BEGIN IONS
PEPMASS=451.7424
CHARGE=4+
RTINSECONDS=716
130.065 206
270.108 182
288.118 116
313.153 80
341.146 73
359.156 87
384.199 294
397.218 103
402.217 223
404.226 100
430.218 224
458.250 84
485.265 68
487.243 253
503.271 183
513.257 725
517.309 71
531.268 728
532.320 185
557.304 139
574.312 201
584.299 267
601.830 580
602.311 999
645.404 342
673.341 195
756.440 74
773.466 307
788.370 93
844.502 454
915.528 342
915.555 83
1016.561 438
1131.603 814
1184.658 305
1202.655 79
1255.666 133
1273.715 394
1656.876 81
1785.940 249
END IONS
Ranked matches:
1) RSWTAADTAAQITQRK: 0.99
Modified residues: none
Error: +1.0 ppm
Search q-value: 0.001
Neutral mass: 1802.940 Da
Order taken from the database: R1-W3, T13-K16
Annotated peaks: 270.108 [int(ADT-H2O)], 288.118 [int(ADT)], 359.156 [int(TAAD)], 430.218 [b3+], 503.271 [a4+], 513.257 [b4-H2O+], 531.268 [b4+], 532.320 [y4+], 557.304 [y10-H2O++], 574.312 [a5+], 584.299 [b5-H2O+], 601.830 [y11++], 602.311 [b5+], 645.404 [y5+], 673.341 [b6+], 756.440 [y6-NH3+], 773.466 [y6+], 788.370 [b7+], 844.502 [y7+], 915.528 [y8+], 1131.603 [y10+], 1202.655 [y11+], 1255.666 [y12-H2O+]

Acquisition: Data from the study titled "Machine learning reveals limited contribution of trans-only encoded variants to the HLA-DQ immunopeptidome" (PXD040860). The sample originates from Homo sapiens. Sample details: run type: fraction series; strain: IHW09052; material: HLA-homozygous B lymphoblastoid cells; medium: RPMI with 15% fetal bovine serum and sodium pyruvate; extract: HLA-DQ-bound peptides (SPVL3 antibody affinity eluate); fraction: RP-HPLC fraction 19. The analysis was done without digesting the sample with a protease. Analysis was carried out on TripleTOF 5600.